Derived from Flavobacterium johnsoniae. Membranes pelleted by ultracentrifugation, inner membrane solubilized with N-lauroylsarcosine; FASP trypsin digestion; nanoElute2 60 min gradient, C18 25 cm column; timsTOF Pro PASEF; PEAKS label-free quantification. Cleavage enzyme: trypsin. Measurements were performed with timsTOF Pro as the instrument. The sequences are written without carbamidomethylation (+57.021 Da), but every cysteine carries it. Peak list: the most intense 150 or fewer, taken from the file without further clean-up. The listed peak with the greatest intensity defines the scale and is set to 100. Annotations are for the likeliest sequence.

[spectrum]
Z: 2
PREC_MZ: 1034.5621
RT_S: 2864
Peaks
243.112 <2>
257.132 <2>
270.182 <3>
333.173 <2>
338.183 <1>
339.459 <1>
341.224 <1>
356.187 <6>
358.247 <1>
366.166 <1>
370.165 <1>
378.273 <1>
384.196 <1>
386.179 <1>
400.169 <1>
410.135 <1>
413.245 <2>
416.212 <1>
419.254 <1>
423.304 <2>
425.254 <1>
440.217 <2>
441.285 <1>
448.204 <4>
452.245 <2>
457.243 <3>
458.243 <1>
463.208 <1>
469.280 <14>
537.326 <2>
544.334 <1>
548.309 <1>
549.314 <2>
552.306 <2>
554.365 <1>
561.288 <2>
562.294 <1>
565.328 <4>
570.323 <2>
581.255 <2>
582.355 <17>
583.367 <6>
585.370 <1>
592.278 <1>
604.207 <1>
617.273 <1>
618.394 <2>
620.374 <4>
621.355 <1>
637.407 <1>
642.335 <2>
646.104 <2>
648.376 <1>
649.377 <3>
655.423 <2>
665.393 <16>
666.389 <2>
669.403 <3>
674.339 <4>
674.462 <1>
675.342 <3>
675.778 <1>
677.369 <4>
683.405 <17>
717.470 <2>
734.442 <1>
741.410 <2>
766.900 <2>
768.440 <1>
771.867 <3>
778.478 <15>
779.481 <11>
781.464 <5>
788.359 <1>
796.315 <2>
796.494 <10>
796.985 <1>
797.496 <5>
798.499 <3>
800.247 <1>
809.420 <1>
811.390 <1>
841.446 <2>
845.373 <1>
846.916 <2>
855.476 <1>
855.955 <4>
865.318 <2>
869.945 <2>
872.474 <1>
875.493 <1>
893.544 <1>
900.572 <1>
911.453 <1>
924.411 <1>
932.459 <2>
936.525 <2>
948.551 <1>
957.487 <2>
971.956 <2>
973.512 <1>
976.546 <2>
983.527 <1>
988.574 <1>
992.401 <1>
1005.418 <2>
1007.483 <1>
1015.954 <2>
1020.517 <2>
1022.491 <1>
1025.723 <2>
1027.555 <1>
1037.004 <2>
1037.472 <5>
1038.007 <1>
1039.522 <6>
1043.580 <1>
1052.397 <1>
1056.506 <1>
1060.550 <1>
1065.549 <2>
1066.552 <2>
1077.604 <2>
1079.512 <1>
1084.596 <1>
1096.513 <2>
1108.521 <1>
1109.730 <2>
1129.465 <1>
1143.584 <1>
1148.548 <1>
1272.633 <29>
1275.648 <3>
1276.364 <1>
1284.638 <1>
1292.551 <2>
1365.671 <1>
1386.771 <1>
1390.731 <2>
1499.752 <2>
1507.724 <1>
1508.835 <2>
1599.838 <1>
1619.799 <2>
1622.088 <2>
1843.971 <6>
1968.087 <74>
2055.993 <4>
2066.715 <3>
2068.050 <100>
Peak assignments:
- 333.173: y3 +GEK
- 448.204: y4 +D
- 561.288: y5 +L
- 973.512: y9
- 1060.550: y10 +S
- 1272.633: y12 +PD
- 1599.838: y15 +ITL
- 341.224: b3 +IIN
- 469.280: b4 +Q
- 582.355: b5 +I
- 683.405: b6 +T
- 796.494: b7 +L
- 893.544: b8 +P
- 855.955: y16-NH3++
- 452.245: b4-NH3
- 565.328: b5-NH3
- 665.393: b6-H2O
- 778.478: b7-H2O
- 1077.604: b10-H2O
- 554.365: a5
- 457.243: internal-NQIT
- 458.243: internal-NQIT isotope
- 562.294: y5 isotope
- 779.481: b7-H2O isotope
- 797.496: b7 isotope
- 798.499: b7 2nd isotope
Leading candidate: IINQITLPDSGEIILDGEK
Confidence: very high
Other contenders: -
PTMs: none
Calculated mass: 2067.1100 Da
Share of listed intensity explained: 30%
Bond coverage: 11 of 18
Protein's organism: Flavobacterium johnsoniae
Precursor neutral mass: 2067.110 Da